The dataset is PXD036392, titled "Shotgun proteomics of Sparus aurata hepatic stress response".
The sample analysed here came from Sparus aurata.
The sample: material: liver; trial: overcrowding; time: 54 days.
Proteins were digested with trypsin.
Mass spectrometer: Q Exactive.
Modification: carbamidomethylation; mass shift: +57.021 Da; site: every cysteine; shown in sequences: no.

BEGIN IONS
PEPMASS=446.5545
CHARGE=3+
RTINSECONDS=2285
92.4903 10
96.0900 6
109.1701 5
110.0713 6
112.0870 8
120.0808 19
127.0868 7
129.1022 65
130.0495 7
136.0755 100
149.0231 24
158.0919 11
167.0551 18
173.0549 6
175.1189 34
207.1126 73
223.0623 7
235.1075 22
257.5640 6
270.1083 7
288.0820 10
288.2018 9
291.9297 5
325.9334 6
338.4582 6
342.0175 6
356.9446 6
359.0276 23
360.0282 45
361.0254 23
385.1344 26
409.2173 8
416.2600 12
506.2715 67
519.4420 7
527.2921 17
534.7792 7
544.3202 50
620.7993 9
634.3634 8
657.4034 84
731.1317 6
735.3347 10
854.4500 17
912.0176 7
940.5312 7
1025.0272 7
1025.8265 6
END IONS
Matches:
1. PGDDVGYKPSFR - 99%
Mods: none | Chemical formula: C60H88N16O19 | Monoisotopic mass: 1336.6412 Da | Mass error: +0.4 ppm | Share of listed intensity explained: 36% | Bond coverage: 8 of 11 | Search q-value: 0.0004 | Taxon: Sparus aurata | Observed mass: 1336.642 Da
What each peak is:
y1+ 175.1189
y3+ 409.2173
y4+ 506.2715
y5+ 634.3634
y7+ 854.4500
y9++ 534.7792
y11++ 620.7993
b3+ 270.1083
b4+ 385.1344
y1-NH3+ 158.0919
a2+ 127.0868
internal GDD 288.0820
imm. R-NH3 112.0870
imm. F 120.0808
imm. Y 136.0755